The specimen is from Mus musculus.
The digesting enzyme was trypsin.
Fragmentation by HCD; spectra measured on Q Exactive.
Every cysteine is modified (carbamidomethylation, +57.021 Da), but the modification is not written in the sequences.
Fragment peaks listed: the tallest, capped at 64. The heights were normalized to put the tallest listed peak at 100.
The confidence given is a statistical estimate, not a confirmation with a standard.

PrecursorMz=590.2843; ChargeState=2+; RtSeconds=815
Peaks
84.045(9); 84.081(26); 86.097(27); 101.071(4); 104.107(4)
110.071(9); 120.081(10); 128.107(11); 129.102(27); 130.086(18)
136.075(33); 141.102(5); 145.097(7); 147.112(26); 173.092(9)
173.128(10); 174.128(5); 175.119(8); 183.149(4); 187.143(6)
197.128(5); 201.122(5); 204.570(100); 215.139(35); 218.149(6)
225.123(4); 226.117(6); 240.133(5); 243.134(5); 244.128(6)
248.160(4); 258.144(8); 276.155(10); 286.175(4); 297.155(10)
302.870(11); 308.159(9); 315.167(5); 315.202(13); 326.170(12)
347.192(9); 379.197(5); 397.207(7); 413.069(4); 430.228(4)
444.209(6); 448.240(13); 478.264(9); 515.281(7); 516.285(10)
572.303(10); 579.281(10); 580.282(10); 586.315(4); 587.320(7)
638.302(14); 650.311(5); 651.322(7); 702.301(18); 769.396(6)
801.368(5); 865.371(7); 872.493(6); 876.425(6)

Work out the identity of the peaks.
84.08 imm(K-NH3)
129.10 y1-H2O
130.09 y1-NH3
136.08 imm(Y)
147.11 y1
201.12 y2-NH3
218.15 y2
315.20 y3
478.26 y4
638.30 b5-CH4SO
702.30 b5
801.37 b6-CH4SO
865.37 b6
876.43 y7

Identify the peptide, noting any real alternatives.
* M[Oxidation]RPWDYPAK	firm, 99%

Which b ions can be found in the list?
b5 and b6.

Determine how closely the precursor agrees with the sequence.
The calculated m/z is 590.2844, so the error is -0.2 ppm.